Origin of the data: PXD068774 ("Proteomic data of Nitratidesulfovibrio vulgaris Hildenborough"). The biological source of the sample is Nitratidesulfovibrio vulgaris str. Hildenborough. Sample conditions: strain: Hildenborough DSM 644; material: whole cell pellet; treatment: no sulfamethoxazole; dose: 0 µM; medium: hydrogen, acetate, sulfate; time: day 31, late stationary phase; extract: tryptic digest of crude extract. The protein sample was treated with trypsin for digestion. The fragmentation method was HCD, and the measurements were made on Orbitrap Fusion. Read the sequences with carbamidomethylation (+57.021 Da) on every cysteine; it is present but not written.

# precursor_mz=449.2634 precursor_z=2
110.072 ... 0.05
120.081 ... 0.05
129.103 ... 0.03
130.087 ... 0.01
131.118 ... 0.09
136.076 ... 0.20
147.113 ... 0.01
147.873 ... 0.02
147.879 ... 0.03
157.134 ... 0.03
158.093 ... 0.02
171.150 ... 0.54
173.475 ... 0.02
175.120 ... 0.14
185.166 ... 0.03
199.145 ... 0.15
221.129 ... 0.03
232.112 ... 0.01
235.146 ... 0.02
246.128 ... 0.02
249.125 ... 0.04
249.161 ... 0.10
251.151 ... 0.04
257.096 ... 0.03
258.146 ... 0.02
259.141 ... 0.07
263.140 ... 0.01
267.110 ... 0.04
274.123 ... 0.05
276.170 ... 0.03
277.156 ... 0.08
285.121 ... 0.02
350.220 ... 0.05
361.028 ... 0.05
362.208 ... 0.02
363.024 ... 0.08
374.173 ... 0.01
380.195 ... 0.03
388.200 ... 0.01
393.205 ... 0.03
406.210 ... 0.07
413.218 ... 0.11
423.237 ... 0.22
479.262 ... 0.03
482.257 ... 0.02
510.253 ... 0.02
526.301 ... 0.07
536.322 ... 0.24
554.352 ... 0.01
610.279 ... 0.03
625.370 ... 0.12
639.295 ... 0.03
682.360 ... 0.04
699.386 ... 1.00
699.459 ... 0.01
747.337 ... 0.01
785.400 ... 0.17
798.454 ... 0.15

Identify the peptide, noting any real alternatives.
VVYLFTR
Reliability: confident

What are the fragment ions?
699.386 [y5], 171.150 [a2], 536.322 [y4], 423.237 [y3], 136.076 [immonium Y], 798.454 [y6], 199.145 [b2], 175.120 [y1], 249.161 [YL-28 internal], 277.156 [YL internal], 259.141 [y2-17], 406.210 [y3-17], 120.081 [immonium F], 682.360 [y5-17], 249.125 [FT internal], 276.170 [y2], 221.129 [FT-28 internal], 235.146 [VY-28 internal], 158.093 [y1-17], 362.208 [b3], 263.140 [VY internal]
Further peaks fit a co-eluting peptide: LCVLHEK (2+, m/z 449.74): 147.113 [y1], 274.123 [b2], 413.218 [y3], 526.301 [y4], 625.370 [y5], 785.400 [y6]